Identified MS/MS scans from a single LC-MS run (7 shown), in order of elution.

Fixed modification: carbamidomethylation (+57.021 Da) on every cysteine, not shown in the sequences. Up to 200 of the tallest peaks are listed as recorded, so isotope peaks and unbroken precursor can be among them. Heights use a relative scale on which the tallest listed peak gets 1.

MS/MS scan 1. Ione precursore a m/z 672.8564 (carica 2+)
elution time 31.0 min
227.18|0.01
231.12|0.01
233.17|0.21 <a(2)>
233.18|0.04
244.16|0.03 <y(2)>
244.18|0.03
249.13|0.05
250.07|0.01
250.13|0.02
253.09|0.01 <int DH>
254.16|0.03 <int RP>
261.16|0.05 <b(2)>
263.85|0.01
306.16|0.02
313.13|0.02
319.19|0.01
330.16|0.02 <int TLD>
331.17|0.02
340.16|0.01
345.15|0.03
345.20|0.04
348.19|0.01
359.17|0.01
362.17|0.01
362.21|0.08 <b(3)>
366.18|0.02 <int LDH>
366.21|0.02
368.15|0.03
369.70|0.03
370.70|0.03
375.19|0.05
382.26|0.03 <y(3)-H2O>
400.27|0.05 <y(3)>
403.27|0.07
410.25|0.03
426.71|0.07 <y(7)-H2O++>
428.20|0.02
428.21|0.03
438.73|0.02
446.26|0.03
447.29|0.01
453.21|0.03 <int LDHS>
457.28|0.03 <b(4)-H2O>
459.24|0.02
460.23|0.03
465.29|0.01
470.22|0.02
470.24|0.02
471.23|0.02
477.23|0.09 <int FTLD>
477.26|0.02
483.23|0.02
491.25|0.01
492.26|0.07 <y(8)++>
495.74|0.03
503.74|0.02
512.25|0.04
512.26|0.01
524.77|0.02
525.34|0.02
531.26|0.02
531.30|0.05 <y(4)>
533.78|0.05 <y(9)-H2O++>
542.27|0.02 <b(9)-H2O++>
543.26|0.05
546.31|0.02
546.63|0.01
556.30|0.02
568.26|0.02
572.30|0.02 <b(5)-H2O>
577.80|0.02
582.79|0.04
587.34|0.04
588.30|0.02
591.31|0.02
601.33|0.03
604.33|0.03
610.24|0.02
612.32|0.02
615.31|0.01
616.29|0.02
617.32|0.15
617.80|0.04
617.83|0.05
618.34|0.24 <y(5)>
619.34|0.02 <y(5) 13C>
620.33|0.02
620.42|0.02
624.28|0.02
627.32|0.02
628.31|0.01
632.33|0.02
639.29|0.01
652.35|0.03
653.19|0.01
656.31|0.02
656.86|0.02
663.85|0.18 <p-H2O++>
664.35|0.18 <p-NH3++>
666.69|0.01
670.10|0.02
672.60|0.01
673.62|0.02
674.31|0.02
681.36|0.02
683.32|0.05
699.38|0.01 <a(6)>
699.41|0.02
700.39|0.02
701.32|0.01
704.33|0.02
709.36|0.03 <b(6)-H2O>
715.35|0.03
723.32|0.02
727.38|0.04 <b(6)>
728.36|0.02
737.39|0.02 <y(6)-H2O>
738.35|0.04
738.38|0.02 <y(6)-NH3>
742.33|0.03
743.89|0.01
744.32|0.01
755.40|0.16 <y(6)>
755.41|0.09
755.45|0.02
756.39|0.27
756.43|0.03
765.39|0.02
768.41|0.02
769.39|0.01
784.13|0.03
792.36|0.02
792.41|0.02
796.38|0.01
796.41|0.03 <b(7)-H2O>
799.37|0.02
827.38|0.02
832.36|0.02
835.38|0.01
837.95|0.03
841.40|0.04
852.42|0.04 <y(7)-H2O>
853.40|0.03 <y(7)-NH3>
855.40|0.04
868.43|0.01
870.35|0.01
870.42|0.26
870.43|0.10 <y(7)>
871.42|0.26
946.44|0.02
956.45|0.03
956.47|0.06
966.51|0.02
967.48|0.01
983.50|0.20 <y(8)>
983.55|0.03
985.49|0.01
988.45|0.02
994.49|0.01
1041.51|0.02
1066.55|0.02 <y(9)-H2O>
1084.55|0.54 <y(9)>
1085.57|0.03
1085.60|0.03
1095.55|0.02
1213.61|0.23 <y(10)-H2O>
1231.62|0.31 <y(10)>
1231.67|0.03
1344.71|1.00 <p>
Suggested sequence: IFTLDHSMRPK
Reliability: 0.99
Formula: C60H97N17O16S; Precursor mass error: -2.8 ppm; Residues the ladder does not order: P10-K11

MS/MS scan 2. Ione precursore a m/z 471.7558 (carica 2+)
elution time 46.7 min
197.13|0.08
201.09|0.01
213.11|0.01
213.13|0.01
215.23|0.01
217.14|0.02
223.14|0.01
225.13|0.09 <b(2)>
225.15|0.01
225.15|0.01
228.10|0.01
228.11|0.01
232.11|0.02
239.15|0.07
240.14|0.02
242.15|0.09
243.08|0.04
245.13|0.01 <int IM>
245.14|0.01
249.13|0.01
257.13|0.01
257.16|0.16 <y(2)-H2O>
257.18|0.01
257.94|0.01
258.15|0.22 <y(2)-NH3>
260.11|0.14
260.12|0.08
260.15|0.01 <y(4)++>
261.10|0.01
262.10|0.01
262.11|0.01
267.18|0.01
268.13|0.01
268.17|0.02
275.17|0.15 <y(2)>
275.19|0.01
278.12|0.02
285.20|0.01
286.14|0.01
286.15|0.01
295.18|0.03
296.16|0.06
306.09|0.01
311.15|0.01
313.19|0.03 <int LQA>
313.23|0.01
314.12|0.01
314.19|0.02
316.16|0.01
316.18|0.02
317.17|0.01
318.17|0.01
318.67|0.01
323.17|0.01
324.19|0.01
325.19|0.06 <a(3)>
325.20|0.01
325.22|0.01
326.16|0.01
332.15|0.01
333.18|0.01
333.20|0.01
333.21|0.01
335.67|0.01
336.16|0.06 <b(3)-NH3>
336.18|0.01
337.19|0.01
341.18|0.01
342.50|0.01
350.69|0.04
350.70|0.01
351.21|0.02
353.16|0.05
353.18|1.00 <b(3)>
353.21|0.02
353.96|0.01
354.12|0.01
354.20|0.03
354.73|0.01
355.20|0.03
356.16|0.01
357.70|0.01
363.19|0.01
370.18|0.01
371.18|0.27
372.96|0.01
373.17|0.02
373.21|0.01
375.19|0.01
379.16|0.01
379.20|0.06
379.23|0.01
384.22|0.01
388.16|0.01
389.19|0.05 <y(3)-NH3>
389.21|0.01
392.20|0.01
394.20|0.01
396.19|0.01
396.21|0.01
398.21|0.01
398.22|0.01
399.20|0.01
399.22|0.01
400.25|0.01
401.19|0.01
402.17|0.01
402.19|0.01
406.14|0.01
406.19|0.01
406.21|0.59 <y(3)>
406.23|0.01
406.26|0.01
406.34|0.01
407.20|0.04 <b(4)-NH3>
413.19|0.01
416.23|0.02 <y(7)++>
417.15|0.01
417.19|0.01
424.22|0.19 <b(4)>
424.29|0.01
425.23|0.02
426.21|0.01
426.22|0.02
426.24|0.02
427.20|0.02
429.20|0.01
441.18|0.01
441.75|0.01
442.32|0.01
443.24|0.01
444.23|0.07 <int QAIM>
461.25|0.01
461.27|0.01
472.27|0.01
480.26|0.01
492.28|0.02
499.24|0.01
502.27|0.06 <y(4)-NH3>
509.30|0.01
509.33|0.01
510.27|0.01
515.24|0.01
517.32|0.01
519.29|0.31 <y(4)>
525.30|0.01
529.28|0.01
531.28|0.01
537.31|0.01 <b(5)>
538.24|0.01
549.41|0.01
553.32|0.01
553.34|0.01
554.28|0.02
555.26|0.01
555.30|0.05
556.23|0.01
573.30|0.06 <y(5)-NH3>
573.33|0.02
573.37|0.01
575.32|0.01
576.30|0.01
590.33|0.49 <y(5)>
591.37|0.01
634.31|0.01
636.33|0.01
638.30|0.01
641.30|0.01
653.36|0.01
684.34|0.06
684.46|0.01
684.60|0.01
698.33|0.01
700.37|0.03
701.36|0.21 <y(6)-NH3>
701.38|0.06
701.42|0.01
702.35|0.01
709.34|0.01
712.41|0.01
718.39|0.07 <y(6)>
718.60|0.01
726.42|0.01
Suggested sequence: [Gln->pyro-Glu]-QLQAIMQK
Reliability: 0.99
Formula: C41H71N11O12S; Precursor mass error: -3.6 ppm; Residues the ladder does not order: Q7-K8

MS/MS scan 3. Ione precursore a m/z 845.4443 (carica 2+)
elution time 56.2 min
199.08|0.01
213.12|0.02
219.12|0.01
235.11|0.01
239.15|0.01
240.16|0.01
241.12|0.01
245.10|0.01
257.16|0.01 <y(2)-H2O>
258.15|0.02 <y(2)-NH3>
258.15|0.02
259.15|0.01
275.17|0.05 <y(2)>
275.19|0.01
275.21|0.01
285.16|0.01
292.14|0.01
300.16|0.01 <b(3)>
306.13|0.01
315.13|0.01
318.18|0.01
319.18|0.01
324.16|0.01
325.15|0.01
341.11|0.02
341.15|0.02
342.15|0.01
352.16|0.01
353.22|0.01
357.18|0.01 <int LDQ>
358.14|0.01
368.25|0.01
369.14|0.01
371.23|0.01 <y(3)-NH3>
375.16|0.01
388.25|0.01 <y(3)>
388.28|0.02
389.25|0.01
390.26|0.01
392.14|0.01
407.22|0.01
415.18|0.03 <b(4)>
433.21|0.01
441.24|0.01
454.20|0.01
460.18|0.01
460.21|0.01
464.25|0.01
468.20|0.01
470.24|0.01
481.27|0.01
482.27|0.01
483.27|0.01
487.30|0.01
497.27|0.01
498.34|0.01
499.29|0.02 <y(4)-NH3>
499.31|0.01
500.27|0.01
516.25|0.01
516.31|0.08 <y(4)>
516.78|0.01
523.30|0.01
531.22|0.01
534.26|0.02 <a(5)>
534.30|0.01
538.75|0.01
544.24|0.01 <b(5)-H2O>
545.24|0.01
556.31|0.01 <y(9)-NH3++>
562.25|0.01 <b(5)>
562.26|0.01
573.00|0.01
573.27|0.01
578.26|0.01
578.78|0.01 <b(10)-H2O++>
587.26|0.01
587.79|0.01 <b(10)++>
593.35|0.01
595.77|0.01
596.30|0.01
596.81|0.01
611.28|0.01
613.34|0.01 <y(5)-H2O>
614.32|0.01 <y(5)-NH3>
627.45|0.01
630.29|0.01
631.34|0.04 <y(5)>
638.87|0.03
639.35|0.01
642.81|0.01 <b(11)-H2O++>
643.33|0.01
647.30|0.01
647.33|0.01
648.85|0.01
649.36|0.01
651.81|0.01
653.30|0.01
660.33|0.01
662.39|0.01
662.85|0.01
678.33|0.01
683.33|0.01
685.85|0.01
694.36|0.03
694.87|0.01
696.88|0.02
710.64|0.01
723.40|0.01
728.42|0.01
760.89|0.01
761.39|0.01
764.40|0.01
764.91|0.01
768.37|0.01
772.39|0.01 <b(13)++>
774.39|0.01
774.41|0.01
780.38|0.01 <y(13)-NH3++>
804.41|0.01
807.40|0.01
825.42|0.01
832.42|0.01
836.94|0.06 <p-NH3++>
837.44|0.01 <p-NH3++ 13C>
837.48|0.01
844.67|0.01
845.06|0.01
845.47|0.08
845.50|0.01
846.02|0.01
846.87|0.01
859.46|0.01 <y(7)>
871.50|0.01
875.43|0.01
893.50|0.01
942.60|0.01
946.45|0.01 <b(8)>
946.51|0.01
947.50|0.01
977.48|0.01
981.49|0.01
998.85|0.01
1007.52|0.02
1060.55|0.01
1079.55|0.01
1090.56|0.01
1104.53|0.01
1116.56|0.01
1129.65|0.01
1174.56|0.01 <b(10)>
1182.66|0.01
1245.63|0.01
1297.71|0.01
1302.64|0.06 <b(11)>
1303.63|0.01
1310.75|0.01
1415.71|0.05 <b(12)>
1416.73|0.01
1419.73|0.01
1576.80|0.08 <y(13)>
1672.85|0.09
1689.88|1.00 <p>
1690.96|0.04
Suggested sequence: IGEDFIRDLDQLQK
Reliability: 0.90
Formula: C74H120N20O25; Precursor mass error: +0.4 ppm; Residues the ladder does not order: G2-E3, I6-R7

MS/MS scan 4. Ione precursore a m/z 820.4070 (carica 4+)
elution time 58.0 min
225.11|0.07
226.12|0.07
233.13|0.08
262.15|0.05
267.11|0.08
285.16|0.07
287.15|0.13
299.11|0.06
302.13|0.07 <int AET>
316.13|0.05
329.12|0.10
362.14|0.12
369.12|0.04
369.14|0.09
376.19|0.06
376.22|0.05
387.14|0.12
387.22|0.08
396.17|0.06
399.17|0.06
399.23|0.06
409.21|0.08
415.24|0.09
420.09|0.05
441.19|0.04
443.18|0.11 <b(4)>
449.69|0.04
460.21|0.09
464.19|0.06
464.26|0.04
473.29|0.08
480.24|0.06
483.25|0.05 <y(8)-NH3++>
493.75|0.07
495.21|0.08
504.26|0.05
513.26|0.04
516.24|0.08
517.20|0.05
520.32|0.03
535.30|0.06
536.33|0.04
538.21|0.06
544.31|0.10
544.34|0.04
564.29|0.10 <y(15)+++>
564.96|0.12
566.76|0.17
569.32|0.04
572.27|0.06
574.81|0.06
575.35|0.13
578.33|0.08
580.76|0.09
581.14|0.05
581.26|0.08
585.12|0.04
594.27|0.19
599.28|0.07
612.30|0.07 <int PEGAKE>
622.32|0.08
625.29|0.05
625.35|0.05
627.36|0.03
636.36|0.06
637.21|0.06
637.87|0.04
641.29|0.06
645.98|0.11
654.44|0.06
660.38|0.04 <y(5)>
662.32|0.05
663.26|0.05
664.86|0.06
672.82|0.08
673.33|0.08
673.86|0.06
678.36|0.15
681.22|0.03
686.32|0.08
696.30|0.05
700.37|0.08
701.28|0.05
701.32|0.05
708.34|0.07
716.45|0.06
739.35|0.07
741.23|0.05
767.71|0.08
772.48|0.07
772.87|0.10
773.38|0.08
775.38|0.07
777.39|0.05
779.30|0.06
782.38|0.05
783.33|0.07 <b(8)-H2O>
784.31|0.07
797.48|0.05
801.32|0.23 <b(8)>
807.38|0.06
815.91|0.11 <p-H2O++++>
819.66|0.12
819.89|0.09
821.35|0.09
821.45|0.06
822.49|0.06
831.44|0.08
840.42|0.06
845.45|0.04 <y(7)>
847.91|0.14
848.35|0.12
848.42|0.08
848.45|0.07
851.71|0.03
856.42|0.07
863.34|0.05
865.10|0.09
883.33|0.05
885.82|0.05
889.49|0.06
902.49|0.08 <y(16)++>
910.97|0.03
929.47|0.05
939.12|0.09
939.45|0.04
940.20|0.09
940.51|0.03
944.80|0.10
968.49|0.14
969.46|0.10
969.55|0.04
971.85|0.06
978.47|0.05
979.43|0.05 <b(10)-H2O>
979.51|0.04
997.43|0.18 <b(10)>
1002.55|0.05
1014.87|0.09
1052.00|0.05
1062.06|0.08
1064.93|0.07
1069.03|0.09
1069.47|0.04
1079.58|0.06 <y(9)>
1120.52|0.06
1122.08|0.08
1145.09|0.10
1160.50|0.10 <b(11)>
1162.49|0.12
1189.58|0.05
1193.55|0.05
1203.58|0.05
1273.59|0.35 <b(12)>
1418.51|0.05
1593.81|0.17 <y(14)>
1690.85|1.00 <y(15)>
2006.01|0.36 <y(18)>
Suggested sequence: SPEEGAETPVYLAMLPEGAKEPHGQLVWDK
Reliability: 0.90
Formula: C147H224N36O47S; Precursor mass error: +0.7 ppm; Residues the ladder does not order: S1-E4, G5-T8, P9-V10, A13-M14, E17-E21, P22-H23, G24-Q25, L26-K30

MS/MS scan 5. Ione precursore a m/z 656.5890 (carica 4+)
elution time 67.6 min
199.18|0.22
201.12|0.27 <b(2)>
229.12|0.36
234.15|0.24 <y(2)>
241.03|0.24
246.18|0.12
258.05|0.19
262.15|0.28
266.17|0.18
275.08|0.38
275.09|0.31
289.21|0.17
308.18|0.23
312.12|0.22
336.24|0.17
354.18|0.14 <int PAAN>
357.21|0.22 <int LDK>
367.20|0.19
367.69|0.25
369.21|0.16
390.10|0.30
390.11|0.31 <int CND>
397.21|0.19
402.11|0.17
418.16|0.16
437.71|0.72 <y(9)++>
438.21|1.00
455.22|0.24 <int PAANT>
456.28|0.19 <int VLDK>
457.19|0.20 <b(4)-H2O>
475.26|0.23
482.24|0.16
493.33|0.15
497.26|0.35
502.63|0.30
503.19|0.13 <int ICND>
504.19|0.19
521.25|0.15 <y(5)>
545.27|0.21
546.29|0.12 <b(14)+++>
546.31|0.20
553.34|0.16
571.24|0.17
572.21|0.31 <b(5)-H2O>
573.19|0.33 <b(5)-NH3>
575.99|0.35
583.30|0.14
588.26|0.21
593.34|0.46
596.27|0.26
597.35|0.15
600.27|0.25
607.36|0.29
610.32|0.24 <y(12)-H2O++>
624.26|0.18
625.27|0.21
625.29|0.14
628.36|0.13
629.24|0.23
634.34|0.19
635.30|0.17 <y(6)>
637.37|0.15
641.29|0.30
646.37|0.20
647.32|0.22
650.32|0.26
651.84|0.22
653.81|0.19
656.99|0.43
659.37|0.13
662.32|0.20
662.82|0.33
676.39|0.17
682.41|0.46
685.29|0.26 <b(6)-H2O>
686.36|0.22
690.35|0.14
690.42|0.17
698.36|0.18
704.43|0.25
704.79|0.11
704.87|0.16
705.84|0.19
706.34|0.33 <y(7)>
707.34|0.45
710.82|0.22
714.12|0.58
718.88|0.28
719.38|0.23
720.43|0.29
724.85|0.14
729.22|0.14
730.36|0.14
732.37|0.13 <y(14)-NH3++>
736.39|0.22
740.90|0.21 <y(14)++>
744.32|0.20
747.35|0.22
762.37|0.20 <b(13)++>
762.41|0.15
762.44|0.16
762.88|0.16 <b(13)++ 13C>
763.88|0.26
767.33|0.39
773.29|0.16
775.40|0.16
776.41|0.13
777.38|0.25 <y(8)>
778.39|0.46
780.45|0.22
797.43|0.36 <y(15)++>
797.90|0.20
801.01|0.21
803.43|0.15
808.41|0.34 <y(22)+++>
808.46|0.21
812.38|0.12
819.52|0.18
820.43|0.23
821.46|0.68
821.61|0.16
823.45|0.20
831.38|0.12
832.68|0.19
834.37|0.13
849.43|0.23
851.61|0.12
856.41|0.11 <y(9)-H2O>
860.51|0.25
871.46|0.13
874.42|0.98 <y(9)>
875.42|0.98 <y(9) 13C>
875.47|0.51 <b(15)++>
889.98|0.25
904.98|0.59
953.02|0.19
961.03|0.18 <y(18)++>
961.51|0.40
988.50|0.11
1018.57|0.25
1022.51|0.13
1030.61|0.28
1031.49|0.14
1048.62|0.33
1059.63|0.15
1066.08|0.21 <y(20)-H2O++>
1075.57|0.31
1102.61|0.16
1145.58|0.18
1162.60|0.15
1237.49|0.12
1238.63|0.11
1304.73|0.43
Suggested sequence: SICNDILDVLDKHLIPAANTGESK
Reliability: 0.90
Formula: C112H187N31O39S; Precursor mass error: -2.1 ppm; Residues the ladder does not order: S1-I2, C3-I6, L7-V9, D11-H13, T20-E22, S23-K24

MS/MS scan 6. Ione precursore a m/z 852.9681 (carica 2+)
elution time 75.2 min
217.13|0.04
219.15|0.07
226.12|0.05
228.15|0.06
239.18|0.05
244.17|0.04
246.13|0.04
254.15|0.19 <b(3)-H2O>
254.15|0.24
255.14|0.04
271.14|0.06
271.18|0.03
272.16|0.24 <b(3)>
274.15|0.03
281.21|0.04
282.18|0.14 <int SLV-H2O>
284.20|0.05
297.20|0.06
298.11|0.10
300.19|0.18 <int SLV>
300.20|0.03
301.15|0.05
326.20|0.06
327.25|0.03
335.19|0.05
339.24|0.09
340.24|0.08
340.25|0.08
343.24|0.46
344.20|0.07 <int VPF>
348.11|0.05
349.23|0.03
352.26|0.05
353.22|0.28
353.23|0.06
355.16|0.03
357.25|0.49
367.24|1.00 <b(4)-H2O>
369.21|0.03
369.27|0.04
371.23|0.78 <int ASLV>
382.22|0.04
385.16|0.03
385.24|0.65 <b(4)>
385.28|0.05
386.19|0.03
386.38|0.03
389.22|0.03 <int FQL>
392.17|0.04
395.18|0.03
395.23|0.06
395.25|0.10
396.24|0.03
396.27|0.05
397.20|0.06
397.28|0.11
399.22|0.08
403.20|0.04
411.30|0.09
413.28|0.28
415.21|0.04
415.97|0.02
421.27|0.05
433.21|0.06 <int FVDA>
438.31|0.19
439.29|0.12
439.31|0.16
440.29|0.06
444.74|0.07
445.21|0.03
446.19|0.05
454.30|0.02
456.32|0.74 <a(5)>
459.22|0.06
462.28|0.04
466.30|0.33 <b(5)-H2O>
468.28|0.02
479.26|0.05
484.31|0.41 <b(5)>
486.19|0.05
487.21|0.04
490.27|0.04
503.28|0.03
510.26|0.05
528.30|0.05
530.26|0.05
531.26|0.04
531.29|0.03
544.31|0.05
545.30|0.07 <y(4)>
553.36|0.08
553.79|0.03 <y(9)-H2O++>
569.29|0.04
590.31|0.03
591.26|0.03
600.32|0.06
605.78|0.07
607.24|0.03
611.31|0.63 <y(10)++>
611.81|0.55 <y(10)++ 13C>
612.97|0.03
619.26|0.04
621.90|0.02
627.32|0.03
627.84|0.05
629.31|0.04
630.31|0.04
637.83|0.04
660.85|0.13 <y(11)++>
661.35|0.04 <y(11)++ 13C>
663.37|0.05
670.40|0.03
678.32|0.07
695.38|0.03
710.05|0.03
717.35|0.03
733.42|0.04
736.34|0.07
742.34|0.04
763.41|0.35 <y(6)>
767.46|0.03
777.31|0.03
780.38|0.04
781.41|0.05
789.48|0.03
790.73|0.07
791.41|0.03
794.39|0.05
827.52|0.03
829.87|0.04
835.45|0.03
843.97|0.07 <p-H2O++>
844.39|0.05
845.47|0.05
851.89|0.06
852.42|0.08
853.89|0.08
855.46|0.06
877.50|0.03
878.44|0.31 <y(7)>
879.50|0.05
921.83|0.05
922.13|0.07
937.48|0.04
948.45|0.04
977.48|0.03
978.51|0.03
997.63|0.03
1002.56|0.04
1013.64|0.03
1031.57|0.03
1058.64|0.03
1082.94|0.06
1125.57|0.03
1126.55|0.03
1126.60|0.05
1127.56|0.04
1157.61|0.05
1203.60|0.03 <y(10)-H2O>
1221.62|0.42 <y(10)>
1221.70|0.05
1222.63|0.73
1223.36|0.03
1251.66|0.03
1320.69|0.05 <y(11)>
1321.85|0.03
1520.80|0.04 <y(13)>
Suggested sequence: LASLVPFVDAFQLER
Reliability: 0.90
Formula: C80H125N19O22; Precursor mass error: -1.8 ppm; Residues the ladder does not order: L1-A2, P6-V8, A10-F11, Q12-R15

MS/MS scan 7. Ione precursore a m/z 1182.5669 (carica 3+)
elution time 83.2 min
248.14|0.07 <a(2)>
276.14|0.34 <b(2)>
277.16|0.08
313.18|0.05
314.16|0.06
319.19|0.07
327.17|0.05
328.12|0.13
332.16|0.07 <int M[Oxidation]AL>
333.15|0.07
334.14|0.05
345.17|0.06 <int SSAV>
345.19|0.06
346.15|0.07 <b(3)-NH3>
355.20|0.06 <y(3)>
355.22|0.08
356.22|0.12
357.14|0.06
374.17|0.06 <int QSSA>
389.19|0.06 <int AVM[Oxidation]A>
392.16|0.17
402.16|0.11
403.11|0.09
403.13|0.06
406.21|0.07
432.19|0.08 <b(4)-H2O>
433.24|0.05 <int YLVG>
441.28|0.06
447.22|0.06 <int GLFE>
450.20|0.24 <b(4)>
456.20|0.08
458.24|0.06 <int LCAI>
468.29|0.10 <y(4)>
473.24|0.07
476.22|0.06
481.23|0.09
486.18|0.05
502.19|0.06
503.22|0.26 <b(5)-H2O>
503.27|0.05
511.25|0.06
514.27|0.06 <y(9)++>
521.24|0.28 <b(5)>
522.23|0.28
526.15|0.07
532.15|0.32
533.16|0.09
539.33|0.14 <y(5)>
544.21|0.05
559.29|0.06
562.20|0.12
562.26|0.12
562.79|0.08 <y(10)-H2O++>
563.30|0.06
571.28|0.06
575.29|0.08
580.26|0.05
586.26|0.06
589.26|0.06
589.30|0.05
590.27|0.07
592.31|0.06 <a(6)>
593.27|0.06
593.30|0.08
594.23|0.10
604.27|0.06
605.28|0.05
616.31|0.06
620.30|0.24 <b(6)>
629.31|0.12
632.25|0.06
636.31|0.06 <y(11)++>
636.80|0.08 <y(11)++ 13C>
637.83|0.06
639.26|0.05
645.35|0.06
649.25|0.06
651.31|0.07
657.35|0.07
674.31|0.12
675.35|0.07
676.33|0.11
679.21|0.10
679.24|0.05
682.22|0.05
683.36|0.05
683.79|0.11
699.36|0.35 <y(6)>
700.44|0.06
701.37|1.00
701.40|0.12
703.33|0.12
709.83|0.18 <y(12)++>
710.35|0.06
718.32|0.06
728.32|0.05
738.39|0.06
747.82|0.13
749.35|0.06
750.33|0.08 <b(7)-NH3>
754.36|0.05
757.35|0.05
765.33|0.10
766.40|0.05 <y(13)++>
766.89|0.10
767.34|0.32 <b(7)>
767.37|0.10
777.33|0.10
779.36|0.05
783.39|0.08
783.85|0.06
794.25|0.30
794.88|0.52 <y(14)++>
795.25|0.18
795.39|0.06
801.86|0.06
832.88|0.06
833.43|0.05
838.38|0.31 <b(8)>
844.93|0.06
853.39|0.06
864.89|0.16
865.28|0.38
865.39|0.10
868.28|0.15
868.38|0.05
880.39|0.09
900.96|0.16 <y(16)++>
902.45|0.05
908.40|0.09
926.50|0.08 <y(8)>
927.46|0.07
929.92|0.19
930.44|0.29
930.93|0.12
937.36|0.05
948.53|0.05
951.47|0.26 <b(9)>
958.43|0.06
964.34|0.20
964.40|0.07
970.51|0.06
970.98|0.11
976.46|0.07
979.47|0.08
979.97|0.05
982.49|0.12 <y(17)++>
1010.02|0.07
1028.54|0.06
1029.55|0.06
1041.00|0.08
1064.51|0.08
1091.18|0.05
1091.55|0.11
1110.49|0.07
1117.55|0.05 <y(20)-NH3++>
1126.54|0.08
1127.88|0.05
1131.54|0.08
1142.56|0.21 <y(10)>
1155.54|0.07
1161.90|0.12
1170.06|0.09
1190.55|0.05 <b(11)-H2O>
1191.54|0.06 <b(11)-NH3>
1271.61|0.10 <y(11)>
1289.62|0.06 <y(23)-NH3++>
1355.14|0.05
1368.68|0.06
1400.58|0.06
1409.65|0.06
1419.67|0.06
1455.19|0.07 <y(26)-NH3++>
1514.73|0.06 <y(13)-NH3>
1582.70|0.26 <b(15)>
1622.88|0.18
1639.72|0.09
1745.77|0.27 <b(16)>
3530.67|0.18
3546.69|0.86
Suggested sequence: FQSSAVM[Oxidation]ALQESSEAYLVGLFEDTNLCAIHAK
Reliability: 0.99
Formula: C155H241N39O52S2; Precursor mass error: -1.8 ppm; Residues the ladder does not order: F1-Q2, Q10-A15, L17-V18, N25-L26, H30-K32

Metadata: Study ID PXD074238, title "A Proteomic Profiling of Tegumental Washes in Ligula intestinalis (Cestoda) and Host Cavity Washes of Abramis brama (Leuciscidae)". Recorded for this sample: extract: PBS wash with protease inhibitors. The protein sample was treated with trypsin for digestion. Mass spectrometer: timsTOF Pro.